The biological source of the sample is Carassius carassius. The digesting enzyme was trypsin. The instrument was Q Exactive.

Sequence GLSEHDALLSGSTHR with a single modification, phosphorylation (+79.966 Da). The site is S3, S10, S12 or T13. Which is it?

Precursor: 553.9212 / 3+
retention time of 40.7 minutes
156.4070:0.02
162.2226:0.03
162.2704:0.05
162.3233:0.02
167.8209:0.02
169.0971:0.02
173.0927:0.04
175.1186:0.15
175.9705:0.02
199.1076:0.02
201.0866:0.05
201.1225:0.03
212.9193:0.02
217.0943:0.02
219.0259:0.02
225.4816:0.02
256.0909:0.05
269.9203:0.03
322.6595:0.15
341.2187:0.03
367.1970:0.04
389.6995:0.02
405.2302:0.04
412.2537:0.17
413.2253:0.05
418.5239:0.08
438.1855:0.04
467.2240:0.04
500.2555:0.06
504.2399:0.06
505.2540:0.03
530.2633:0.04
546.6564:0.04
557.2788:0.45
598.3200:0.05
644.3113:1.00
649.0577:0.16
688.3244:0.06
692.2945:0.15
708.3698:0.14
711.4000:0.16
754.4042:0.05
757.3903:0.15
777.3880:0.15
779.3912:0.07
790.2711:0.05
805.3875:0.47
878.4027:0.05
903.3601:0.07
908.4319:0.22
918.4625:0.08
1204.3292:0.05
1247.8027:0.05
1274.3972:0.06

Ion(s) y6++ at 322.6595, y6 at 644.3113 and y7 at 757.3903: match for S3, no match for S10. What is seen for y6++ at 322.6595, y5 at 557.2788 and y6 at 644.3113 fits S3 and does not fit S12. It is S3, and not T13, that fits y6++ at 322.6595, y5 at 557.2788 and y6 at 644.3113. The modification lies on S3, hence GLS[Phospho]EHDALLSGSTHR.

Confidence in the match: 0.99
Fragment annotation: {"y1": 175.1186, "y3": 413.2253, "y4": 500.2555, "y5": 557.2788, "y6": 644.3113, "y6++": 322.6595, "y7": 757.3903, "b7": 790.2711, "b8": 903.3601, "b7-H3PO4": 692.2945, "b8-H3PO4": 805.3875, "b9-H3PO4": 918.4625, "int. LS": 201.1225}